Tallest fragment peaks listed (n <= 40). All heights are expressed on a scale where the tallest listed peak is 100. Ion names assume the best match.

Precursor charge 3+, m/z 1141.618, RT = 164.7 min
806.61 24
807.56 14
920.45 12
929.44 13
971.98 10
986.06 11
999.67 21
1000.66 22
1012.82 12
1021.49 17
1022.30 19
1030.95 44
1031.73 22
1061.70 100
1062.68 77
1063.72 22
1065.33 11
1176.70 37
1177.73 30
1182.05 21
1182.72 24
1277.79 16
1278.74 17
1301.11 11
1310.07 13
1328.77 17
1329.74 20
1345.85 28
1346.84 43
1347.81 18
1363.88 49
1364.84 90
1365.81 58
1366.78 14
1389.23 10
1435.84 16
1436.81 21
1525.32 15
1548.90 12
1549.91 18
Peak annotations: 806.61 [y6] | 1061.70 [y9 +PSA] | 1176.70 [y10 +D] | 1277.79 [y11 +T] | 1364.84 [y12 +S] | 1435.84 [y13 +A] | 1548.90 [y14 +I] | 1030.95 [y19^2] | 1363.88 [b12] | 1182.05 [b22^2] | 1345.85 [b12-18] | 1346.84 [b12-17 or y12-18] | 807.56 [y6 M+1] | 1062.68 [y9 M+1] | 1177.73 [y10 M+1] | 1365.81 [y12 M+1]
Proposed peptides:
1. NQQLHTVTLQTVPLTTVIASTDPSAGTGSQK[TMT6plex] - 0.90
PTMs: a TMT 6/10/11-plex tag on K31 | Monoisotopic mass: 3421.8256 Da | Explained intensity: 63% | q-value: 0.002 | Taxon: Homo sapiens | Observed mass: 3421.832 Da | Stretches of unproven order: N1-V12, P13-V17, P23-A25, G26-K31

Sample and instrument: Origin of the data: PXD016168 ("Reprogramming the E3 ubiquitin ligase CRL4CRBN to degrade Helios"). Sample from Homo sapiens. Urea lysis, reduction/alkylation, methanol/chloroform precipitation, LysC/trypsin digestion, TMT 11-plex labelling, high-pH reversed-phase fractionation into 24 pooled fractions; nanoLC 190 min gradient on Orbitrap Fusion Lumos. Sample conditions: run type: fraction series; strain: Jurkat; material: cells; health: T-cell acute lymphoblastic leukemia cell line; time: 4 hours; tmt channels: vehicle (DMSO) x3, ALV1 1 µM, ALV2 1 µM; fraction: 19. Enzyme used for proteolysis: trypsin. Spectra from Orbitrap Fusion Lumos, fragmentation method CID. Fragment masses are of low resolution, good to about 0.5 m/z.